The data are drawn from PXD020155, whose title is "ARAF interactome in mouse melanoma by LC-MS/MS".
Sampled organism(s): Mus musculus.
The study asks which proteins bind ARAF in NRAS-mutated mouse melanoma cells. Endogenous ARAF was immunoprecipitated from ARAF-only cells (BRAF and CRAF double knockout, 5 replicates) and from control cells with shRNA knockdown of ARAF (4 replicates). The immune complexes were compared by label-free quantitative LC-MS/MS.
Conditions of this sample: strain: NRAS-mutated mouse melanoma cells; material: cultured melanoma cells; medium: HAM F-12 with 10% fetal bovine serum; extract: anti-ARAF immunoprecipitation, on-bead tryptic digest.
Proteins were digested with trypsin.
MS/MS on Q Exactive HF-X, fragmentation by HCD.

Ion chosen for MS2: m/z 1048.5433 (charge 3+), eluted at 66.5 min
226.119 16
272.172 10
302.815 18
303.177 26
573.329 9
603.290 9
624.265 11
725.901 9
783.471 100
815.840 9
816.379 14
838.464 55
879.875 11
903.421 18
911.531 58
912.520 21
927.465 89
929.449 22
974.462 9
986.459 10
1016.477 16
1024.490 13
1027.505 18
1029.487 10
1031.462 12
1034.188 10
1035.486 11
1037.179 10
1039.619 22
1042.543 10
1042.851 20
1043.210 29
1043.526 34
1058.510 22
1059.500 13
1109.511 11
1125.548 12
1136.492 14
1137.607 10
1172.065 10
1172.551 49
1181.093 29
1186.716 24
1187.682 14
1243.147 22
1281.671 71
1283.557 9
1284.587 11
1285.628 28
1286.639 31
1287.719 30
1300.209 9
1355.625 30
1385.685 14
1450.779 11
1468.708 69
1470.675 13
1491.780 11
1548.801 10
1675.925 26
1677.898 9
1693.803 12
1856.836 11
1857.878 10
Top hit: SNNETLPDRQAELPGAYTFKQPLSLTPR, good, 90%
Modifications: none
Formula: C138H219N39O45
Precursor mass error: +1.1 ppm
Matched intensity: 45%
Bonds covered: 11 of 27
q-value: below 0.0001
From protein: NEDD4-binding protein 2-like 2 (N4bp2, F8VQG7)
Residues: 1140-1167
Peak identities: 226.119 (internal QP), 272.172 (y2), 573.329 (y5), 725.901 (y12²⁺), 783.471 (y7), 838.464 (y15²⁺), 911.531 (y8), 1039.619 (y9), 1042.543 (parent-H2O³⁺), 1042.851 (parent-NH3³⁺), 1172.065 (b21-H2O²⁺), 1172.551 (b21-NH3²⁺), 1181.093 (b21²⁺), 1186.716 (y10), 1243.147 (y22²⁺), 1287.719 (y11), 1355.625 (b12), 1450.779 (y12), 1468.708 (b13), 1675.925 (y15), 1693.803 (b16)